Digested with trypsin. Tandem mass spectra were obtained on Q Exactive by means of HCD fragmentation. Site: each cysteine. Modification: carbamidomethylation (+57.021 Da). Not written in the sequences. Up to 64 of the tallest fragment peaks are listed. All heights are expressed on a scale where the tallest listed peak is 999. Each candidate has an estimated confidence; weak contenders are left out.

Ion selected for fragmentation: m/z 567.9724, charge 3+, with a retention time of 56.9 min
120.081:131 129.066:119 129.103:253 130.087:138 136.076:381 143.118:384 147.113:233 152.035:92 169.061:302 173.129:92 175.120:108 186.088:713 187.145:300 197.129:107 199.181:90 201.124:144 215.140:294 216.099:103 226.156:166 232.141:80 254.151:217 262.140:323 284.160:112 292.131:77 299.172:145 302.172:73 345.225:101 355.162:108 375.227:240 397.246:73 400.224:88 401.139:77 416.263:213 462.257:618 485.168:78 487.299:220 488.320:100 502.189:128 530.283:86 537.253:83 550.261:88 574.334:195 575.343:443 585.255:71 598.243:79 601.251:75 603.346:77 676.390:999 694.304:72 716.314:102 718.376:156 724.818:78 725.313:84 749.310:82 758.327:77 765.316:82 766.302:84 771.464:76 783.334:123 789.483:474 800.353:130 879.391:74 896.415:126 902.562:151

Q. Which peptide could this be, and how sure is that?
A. GQITNNGDLLTLSLDK - 0.99

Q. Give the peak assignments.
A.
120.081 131 n/a
129.066 119 n/a
129.103 253 y_1-18
130.087 138 y_1-17
136.076 381 n/a
143.118 384 n/a
147.113 233 y_1
152.035 92 n/a
169.061 302 b_2-17
173.129 92 int. LS-28
175.120 108 n/a
186.088 713 b_2
187.145 300 int. IT-28
197.129 107 int. IT-18
199.181 90 n/a
201.124 144 int. LS
215.140 294 int. IT
216.099 103 int. TN
226.156 166 n/a
232.141 80 n/a
254.151 217 n/a
262.140 323 y_2
284.160 112 int. TLS-18
292.131 77 n/a
299.172 145 b_3
302.172 73 int. TLS
345.225 101 n/a
355.162 108 n/a
375.227 240 y_3
397.246 73 n/a
400.224 88 b_4
401.139 77 n/a
416.263 213 n/a
462.257 618 y_4
485.168 78 n/a
487.299 220 n/a
488.320 100 n/a
502.189 128 n/a
530.283 86 n/a
537.253 83 n/a
550.261 88 n/a
574.334 195 n/a
575.343 443 y_5
585.255 71 n/a
598.243 79 n/a
601.251 75 n/a
603.346 77 n/a
676.390 999 y_6
694.304 72 n/a
716.314 102 n/a
718.376 156 n/a
724.818 78 n/a
725.313 84 n/a
749.310 82 n/a
758.327 77 n/a
765.316 82 n/a
766.302 84 n/a
771.464 76 y_7-18
783.334 123 b_8-17
789.483 474 y_7
800.353 130 b_8
879.391 74 n/a
896.415 126 b_9-17
902.562 151 y_8

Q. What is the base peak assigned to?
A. m/z 676.390, ion y_6, the last 6 residues (TLSLDK), charge 1+.